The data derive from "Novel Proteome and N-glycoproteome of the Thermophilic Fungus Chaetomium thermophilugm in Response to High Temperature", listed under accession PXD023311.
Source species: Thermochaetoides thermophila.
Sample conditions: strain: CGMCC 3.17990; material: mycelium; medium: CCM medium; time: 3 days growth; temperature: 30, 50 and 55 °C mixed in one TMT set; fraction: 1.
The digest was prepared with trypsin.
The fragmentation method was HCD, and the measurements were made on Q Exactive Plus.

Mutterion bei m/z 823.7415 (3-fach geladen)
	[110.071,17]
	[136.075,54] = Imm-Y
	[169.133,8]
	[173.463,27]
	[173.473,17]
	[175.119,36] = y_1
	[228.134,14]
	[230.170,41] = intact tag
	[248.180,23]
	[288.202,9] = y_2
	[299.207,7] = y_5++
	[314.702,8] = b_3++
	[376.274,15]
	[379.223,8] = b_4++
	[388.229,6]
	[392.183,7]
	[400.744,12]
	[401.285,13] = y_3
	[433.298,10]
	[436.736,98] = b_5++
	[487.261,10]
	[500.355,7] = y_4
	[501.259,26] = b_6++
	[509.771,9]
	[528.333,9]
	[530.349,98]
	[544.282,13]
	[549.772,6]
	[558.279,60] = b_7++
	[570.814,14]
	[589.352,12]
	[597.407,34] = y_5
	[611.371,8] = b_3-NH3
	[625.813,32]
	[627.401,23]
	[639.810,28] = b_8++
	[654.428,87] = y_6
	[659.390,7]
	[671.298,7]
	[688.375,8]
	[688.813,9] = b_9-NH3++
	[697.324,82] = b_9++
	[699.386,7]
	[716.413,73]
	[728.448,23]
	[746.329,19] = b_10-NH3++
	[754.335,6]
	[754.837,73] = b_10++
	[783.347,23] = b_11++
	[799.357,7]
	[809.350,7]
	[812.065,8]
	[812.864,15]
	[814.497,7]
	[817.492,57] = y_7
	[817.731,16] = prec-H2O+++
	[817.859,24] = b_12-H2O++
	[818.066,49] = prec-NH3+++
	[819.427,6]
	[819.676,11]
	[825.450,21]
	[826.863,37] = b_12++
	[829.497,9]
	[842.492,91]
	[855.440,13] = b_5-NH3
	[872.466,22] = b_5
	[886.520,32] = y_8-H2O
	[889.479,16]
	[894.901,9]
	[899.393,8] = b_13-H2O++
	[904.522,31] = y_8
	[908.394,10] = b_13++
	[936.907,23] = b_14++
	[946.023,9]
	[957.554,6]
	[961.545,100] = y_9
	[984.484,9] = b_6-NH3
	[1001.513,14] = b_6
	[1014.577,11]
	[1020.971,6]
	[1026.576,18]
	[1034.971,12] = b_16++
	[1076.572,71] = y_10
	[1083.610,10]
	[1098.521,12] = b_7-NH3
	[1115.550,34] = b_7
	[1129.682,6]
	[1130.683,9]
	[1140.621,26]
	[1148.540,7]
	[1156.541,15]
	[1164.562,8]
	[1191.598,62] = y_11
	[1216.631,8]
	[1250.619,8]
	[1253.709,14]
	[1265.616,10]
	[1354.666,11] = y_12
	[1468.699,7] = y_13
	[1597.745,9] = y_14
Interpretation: (tmt)-RLEEDENYDDGSYGPVLLR [firm]
Elemental formula: C104[13C]4H166N27[15N]O38; Calculated mass: 2468.2022 Da; Matched intensity: 61%; From protein: Peroxidase (CTHT_0054130, G0SBM7); Position in protein: 94-112; Measured neutral mass: 2468.203 Da; Stretches of unproven order: R1-E3